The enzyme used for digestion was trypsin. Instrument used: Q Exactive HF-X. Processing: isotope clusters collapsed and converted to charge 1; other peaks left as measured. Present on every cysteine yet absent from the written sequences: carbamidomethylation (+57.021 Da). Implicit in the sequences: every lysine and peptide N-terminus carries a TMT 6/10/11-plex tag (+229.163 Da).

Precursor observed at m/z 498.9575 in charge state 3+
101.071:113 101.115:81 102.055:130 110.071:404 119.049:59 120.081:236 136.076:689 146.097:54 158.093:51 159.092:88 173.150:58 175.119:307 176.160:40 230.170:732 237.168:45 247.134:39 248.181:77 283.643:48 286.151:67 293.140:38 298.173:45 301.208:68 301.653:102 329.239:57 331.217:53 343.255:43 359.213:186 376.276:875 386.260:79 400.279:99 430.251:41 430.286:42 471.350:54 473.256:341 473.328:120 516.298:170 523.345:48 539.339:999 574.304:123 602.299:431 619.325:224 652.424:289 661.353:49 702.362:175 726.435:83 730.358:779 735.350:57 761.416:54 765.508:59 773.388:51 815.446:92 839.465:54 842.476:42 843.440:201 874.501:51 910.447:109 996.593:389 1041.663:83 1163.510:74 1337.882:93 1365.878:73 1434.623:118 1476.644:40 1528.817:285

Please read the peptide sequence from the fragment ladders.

At charge 3+, a precursor m/z of 498.9575 gives a neutral mass of 1493.851 Da.

The y series goes from the C-terminus, and its starting value is water plus a proton (19.018):
y1 376.276: +357.258 = K(+229.16)
y2 539.339: +163.063 = Y
y3 652.424: +113.085 = L/I
y4 765.508: +113.084 = L/I
Final y -> MH+: 729.35 = a gap, not read here

We read the b series from the N-terminus, starting from a proton (1.007):
b1 359.213: +358.206 = E with the terminal +229.16
b2 473.256: +114.043 = N
b3 602.299: +129.043 = E
b4 730.358: +128.059 = Q
b5 843.440: +113.082 = L/I
Between the last b ion and the whole peptide (MH+ - H2O): 633.41 = a gap, not read here

The peptide assignment is ENEQLLYK, for which the calculated mass is 1493.850 Da. Telling L from I takes more than these masses.

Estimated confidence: 0.99
Explained peaks: 101.071 is immonium Q; 102.055 is immonium E; 136.076 is immonium Y; 230.170 is intact tag; 331.217 is a1; 359.213 is b1; 376.276 is y1; 473.256 is b2; 539.339 is y2; 574.304 is a3; 602.299 is b3; 652.424 is y3; 702.362 is a4; 730.358 is b4; 765.508 is y4; 815.446 is a5; 843.440 is b5